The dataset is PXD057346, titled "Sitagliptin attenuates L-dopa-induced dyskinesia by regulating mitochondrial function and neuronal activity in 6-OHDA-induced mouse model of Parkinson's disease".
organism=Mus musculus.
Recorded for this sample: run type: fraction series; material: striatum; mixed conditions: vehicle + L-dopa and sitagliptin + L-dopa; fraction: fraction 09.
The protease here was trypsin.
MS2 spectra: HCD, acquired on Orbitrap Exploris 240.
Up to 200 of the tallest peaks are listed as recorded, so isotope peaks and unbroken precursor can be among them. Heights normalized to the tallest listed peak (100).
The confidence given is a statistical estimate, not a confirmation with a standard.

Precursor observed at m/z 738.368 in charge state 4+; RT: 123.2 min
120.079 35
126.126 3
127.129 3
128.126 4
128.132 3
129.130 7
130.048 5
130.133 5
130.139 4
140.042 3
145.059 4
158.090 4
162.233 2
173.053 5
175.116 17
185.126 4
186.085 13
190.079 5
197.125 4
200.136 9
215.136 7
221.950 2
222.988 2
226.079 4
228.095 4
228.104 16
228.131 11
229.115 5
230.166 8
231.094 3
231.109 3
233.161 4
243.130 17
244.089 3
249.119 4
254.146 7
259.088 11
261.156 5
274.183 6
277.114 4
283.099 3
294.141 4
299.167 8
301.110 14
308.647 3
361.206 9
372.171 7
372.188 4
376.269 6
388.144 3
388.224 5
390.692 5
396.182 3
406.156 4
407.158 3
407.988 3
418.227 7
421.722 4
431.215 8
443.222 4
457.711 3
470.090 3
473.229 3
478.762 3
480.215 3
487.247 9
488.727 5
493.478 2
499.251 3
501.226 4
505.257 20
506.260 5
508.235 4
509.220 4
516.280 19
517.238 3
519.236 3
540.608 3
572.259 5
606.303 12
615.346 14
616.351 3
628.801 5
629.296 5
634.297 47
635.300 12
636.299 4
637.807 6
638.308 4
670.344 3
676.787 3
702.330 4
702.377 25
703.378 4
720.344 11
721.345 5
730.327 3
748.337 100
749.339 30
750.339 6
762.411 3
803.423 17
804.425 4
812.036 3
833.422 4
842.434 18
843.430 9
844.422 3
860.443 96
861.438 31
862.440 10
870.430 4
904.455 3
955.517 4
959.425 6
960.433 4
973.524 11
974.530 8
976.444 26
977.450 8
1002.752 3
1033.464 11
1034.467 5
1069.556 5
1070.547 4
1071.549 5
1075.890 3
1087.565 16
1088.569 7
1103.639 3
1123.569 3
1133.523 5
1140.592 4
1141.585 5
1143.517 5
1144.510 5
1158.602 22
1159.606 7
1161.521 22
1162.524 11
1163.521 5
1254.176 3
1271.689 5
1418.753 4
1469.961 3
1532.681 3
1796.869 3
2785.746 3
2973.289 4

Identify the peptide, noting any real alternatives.
[TMT6plex]-MGSENLN[Deamidated]GQLEEFLANIGTSVQNVR
Posterior probability: 99%

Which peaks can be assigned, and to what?
175.116: y1
274.183: y2
388.224: y3
516.280: y4
615.346: y5
702.377: y6
803.423: y7
860.443: y8
973.524: y9
1087.565: y10
1158.602: y11
1271.689: y12
1418.753: y13
361.206: b1
418.227: b2
505.257: b3
634.297: b4
748.337: b5
976.444: b7
1033.464: b8
1161.521: b9
1532.681: b12
158.090: y1-17
499.251: y4-17
842.434: y8-18
421.722: y8-18^2
955.517: y9-18
1069.556: y10-18
1140.592: y11-18
1141.585: y11-17
487.247: b3-18
730.327: b5-18
959.425: b7-17
1143.517: b9-18
606.303: a4
720.344: a5
1133.523: a9
145.059: GS internal
173.053: N[Deamidated]G internal
185.126: LA internal
186.085: GQ internal
200.136: NL-28 internal
215.136: LE-28 internal
226.079: EN-18 internal
228.131: NL internal
229.115: LN[Deamidated] internal
231.094: EE-28 internal
233.161: FL-28 internal
243.130: LE internal
244.089: EN internal
249.119: EF-28 internal
259.088: EE internal
261.156: FL internal
277.114: EF internal
299.167: GQL internal
301.110: N[Deamidated]GQ internal
372.171: LEE internal
388.144: EEF-18 internal
406.156: EEF internal
519.236: LEEF internal
120.079: F immonium
230.166: tag ion
126.126: tag reporter
127.129: tag reporter
128.126: tag reporter
128.132: tag reporter
129.130: tag reporter
130.133: tag reporter
130.139: tag reporter
506.260: b3 isotope
616.351: y5 isotope
635.300: b4 isotope
636.299: b4 2nd isotope
703.378: y6 isotope
721.345: a5 isotope
749.339: b5 isotope
750.339: b5 2nd isotope
804.425: y7 isotope
960.433: b7-17 isotope
974.530: y9 isotope
977.450: b7 isotope
1034.467: b8 isotope
1088.569: y10 isotope
1159.606: y11 isotope
1162.524: b9 isotope
1163.521: b9 2nd isotope

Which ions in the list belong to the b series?
b1, b2, b3, b4, b5, b7, b8, b9 and b12.

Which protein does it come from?
DCC-interacting protein 13-alpha (Appl1, Q8K3H0), residues 213 to 237.

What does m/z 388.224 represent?
It is y3 at m/z 388.224: the last 3 residues (NVR), charge 1+.

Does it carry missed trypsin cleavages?
None present.